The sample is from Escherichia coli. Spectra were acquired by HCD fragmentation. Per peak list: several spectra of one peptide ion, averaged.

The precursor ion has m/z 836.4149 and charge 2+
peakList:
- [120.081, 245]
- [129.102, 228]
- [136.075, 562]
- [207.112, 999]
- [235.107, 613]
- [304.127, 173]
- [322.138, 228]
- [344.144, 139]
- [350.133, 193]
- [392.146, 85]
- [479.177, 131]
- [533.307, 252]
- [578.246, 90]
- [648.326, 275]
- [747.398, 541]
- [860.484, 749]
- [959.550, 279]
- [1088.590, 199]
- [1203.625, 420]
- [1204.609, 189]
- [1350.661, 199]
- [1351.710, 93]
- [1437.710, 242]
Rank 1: AYSFDEVIVDSNGKK (secure, 99%)
Modifications: none
Formula: C74H114N18O26
Order not fixed by the main ion series: A1-Y2, S11-K15
Peak identities: 120.081 immonium F, 129.102 y1-H2O, 136.075 immonium Y, 207.112 a2, 235.107 b2, 304.127 b3-H2O, 322.138 b3, 344.144 internal DEV, 350.133 internal SFD, 392.146 internal FDE, 479.177 internal SFDE, 533.307 y5, 648.326 y6, 747.398 y7, 860.484 y8, 959.550 y9, 1088.590 y10, 1203.625 y11, 1204.609 y11 M+1, 1350.661 y12, 1437.710 y13